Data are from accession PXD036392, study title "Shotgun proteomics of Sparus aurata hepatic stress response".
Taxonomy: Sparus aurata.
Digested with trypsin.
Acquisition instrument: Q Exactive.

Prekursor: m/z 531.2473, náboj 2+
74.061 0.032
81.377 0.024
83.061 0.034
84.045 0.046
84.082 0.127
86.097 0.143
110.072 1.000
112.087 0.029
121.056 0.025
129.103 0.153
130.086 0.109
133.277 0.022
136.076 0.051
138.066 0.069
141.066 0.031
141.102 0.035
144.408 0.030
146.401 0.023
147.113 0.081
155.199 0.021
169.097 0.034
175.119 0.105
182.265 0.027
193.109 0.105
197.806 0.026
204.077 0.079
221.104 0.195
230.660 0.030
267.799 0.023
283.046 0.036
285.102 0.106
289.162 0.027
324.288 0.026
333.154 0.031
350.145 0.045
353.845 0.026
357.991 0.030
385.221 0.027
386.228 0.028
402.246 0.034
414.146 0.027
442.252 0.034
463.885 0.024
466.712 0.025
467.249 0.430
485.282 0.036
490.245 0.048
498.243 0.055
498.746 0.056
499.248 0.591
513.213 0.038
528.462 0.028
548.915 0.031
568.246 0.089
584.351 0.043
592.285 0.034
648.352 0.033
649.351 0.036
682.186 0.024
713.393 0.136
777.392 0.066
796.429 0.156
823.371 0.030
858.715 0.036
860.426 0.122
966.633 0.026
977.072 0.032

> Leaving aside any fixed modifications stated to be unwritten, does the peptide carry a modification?
Yes (oxidation on M2 and oxidation on M5).

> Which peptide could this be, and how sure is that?
1. HM[+15.9949]EVM[+15.9949]INR (confident)

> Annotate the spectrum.
175.119 (y1), 289.162 (y2), 402.246 (y3), 648.352 (y5), 777.392 (y6), 285.102 (b2), 414.146 (b3), 513.213 (b4), 385.221 (y3-NH3), 485.282 (y4-CH4SO), 584.351 (y5-CH4SO), 713.393 (y6-CH4SO), 860.426 (y7-CH4SO), 221.104 (b2-CH4SO), 350.145 (b3-CH4SO), 499.248 (precursor-CH4SO++), 84.045 (E-H2O immonium), 86.097 (L/I immonium), 110.072 (H immonium), 112.087 (R-NH3 immonium)

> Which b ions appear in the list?
b2, b3 and b4.